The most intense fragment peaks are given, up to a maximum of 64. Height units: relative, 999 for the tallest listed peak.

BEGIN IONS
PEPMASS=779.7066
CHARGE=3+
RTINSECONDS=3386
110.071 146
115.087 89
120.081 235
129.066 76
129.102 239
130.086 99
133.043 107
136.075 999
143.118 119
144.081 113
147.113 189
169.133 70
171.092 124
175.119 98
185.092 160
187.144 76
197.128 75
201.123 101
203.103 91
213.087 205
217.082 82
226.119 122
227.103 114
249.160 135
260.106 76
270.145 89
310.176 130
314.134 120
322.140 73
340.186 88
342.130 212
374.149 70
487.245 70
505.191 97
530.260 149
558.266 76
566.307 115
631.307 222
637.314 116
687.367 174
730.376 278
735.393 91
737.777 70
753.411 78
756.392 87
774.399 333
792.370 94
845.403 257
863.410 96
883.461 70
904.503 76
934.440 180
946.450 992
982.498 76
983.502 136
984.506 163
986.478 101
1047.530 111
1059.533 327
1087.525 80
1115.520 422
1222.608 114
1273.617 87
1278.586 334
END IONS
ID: KSDGVSLSPDEYITDVTGYYK (0.99)
Mods: none
Formula: C104H157N23O38
Calculated monoisotopic mass: 2336.1060 Da
Backbone bonds with an ion: 12 of 20
Order not fixed by the main ion series: K1-L7, P9-D10, G18-Y19
Peak labels:
- y1-H2O, 129.102
- y1-NH3, 130.086
- Y immonium, 136.075
- y1, 147.113
- int(SP), 185.092
- int(SL), 201.123
- int(PD), 213.087
- int(TD), 217.082
- y2, 310.176
- b3-NH3, 314.134
- int(TGY), 322.140
- int(PDE), 342.130
- int(PDEY), 505.191
- y4, 530.260
- b11 2+, 558.266
- y5, 631.307
- b7, 687.367
- y6, 730.376
- b8-H2O, 756.392
- b8, 774.399
- y7, 845.403
- y8, 946.450
- b10, 986.478
- y9, 1059.533
- a11, 1087.525
- b11, 1115.520
- y10, 1222.608
- b12, 1278.586

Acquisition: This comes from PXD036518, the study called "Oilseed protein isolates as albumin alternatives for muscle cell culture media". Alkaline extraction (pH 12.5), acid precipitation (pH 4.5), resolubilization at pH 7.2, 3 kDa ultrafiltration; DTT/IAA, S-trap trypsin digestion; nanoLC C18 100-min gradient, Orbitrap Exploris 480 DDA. Sample conditions: organism: Brassica napus; material: rapeseed protein isolate; extract: alkaline extraction, acid precipitation, soluble at pH 7.2, ultrafiltration 3 kDa. The digesting enzyme was trypsin. Run on Orbitrap Exploris 480, fragmented with HCD.